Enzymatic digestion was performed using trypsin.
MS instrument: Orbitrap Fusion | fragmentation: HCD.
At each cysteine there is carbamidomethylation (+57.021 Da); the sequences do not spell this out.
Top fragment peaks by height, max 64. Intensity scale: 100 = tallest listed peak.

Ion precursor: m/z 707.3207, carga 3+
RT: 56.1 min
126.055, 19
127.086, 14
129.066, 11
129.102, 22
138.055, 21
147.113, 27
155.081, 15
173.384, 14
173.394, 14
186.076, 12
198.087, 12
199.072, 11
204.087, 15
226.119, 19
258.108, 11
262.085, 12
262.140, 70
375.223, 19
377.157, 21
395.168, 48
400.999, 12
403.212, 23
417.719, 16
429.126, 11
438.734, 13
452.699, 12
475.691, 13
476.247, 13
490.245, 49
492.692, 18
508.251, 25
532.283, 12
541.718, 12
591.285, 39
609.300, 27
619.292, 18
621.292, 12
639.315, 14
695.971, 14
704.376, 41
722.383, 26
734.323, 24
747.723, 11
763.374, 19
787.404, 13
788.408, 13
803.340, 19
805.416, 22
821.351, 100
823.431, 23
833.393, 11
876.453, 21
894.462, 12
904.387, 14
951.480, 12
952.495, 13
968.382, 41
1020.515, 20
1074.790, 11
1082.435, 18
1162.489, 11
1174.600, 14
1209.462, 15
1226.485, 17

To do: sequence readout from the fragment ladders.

Neutral mass 2118.940 Da (precursor m/z 707.3207, 3+).

The y ladder begins at 19.018 (water plus a proton) and is read from the C-terminus:
y1 147.113: +128.095 = K
y2 262.140: +115.027 = D
y3 375.223: +113.083 = L/I
y4 490.245: +115.022 = D
y5 619.292: +129.047 = E
y6 734.323: +115.031 = D
y7 821.351: +87.028 = S
y8 968.382: +147.031 = M(+15.99)
y9 1082.435: +114.053 = N
y11 1226.485: +144.050 = a gap (could be G + S, in either order)
Whole peptide (MH+) minus the last y ion: 893.46 = a gap (residues unknown)

b ions: N-terminus first, starting mass one proton (1.007):
b2 258.108: +257.101 = a gap (could be A + W, or C(+57.02) + P, or E + Q, in either order)
b3 395.168: +137.060 = H
b4 508.251: +113.083 = L/I
b5 609.300: +101.049 = T
b6 722.383: +113.083 = L/I
b7 823.431: +101.048 = T
b8 894.462: +71.031 = A
b9 951.480: +57.018 = G

Between the cleavages of b 951.480 and y 1082.435, by the precursor mass: 87.04 = S

Combined: [gap 257.101]HLTLTAGSNM(ox)SDEDLDK. These steps give only the mass of each gap. Each L may be isoleucine.

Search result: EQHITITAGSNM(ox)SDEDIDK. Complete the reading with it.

EQ weighs 257.101, for the gap of 257.101.
Its calculated mass is 2118.938 Da, and the precursor gives 2118.940.

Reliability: high
Fragment matches: 129.066 internal-AG, 129.102 y1-H2O, 147.113 y1, 198.087 b3++, 258.108 b2, 262.085 internal-NM(ox), 262.140 y2, 375.223 y3, 377.157 b3-H2O, 395.168 b3, 403.212 b7-H2O++, 438.734 b8-H2O++, 475.691 y8-H2O++, 476.247 b9++, 490.245 y4, 508.251 b4, 541.718 y9++, 591.285 b5-H2O, 609.300 b5, 619.292 y5, 704.376 b6-H2O, 722.383 b6, 734.323 y6, 803.340 y7-H2O, 805.416 b7-H2O, 821.351 y7, 823.431 b7, 876.453 b8-H2O, 894.462 b8, 904.387 y8-CH4SO, 951.480 b9, 968.382 y8, 1020.515 b10-H2O, 1082.435 y9, 1162.489 y11-CH4SO, 1209.462 y11-NH3, 1226.485 y11